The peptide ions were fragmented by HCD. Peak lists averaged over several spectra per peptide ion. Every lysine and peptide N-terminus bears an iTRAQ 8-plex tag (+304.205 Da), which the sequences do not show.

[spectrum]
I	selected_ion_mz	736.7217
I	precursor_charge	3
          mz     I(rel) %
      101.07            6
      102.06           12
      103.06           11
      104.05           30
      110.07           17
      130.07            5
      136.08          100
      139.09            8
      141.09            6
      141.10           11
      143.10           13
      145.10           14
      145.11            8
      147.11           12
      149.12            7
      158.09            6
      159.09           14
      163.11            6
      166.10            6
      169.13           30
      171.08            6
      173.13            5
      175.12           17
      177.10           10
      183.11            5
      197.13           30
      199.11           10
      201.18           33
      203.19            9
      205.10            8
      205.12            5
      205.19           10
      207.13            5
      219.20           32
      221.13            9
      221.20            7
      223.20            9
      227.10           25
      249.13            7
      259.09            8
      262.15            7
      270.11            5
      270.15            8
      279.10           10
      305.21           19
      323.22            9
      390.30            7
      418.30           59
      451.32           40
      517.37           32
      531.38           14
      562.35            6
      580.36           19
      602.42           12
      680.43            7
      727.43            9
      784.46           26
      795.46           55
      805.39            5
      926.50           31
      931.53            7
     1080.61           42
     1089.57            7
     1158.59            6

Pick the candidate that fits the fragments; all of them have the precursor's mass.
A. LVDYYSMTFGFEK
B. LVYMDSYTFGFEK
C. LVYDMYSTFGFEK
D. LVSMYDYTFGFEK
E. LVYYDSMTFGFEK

C, sequence LVYDMYSTFGFEK. Tally of matched b and y ions: 8 for A, 9 for B, 11 for C, 7 for D and 8 for E.

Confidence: 0.99
Fragment assignments: 136.08 Imm-Y, 418.30 b1, 795.46 b4, 451.32 y1, 517.37 b2, 926.50 b5, 104.05 Imm-M, 784.46 y4, 305.21 intact tag, 580.36 y2, 102.06 Imm-E, 279.10 internal-YD, 177.10 internal-FG-CO, 727.43 y3, 221.13 internal-TF-CO, 205.10 internal-FG, 931.53 y5, 1089.57 b6, 249.13 internal-TF, 390.30 a1, 680.43 b3, 1158.59 b7-H2O, 562.35 y2-H2O